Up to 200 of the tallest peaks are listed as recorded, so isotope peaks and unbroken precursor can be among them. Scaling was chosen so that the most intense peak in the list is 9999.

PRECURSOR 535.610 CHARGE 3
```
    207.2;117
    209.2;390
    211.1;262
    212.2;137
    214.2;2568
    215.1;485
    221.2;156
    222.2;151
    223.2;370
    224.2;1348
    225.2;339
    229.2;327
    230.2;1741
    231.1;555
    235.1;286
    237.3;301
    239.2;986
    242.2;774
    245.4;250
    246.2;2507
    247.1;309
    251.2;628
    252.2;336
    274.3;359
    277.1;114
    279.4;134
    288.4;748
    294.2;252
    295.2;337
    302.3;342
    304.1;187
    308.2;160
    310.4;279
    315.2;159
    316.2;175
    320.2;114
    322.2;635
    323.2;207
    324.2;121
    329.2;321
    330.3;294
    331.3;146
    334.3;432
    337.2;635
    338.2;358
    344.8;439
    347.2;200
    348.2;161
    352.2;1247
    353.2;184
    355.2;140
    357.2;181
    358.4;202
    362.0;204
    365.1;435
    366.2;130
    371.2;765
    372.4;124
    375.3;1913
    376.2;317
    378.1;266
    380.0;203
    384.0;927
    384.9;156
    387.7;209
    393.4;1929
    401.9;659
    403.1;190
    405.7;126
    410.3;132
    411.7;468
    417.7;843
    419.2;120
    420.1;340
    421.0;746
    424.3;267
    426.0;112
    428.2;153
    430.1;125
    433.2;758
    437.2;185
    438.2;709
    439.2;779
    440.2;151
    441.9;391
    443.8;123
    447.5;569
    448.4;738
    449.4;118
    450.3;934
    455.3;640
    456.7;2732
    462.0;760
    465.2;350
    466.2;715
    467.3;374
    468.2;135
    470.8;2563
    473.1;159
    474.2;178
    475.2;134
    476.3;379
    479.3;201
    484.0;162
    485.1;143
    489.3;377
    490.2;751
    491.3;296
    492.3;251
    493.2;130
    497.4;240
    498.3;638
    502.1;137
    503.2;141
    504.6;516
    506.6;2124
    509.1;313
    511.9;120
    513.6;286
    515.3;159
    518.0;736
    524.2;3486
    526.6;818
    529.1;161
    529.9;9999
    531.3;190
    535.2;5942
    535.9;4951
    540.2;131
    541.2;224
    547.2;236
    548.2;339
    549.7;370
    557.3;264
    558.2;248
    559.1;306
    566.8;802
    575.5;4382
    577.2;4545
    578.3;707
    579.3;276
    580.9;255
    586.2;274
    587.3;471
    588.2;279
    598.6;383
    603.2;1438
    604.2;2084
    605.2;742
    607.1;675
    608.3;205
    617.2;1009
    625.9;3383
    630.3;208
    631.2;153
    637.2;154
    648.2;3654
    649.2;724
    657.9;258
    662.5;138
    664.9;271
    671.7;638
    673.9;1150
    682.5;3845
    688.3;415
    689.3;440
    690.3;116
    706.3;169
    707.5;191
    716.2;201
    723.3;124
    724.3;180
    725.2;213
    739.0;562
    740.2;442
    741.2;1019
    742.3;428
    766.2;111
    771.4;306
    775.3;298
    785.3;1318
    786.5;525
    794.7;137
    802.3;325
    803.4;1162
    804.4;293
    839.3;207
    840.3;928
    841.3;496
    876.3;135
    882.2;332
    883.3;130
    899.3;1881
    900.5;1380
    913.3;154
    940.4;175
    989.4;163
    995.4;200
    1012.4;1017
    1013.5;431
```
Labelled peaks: 246.2 y2 +AR, 375.3 y3 +E, 490.2 y4 +D, 577.2 y5 +S, 648.2 y6 +A, 785.3 y7 +H, 393.4 y7++, 899.3 y8 +N, 450.3 y8++, 1012.4 y9 +L, 506.6 y9++, 575.5 y10++ +H, 625.9 y11++ +T, 417.7 y11+++, 682.5 y12++ +I, 242.2 b2 +QI, 224.2 b2-H2O, 214.2 a2, 384.0 y10+++ or y7-H2O++, 529.9 parent-H2O+++, 376.2 y3 isotope, 491.3 y4 isotope, 578.3 y5 isotope, 649.2 y6 isotope, 900.5 y8 isotope, 1013.5 y9 isotope
First choice: QIITHLNHASDEAR
Est. probability: 0.99
Modified residues: none; Monoisotopic mass: 1603.8067 Da; Explained intensity: 40%; Bonds covered: 11 of 13; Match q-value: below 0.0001; Residues the ladder does not order: Q1-I2, A13-R14

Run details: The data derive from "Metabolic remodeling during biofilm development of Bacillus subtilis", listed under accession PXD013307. The biological source of the sample is Bacillus subtilis subsp. subtilis NCIB 3610 = ATCC 6051 = DSM 10. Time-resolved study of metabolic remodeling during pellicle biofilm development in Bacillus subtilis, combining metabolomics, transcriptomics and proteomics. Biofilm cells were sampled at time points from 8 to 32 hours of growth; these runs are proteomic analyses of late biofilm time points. The sample: strain: NCIB 3610; material: pellicle biofilm cells; time: 28 h. enzyme=trypsin. Fragmentation = HCD. Low-resolution MS/MS; allow 0.5 m/z on fragment masses.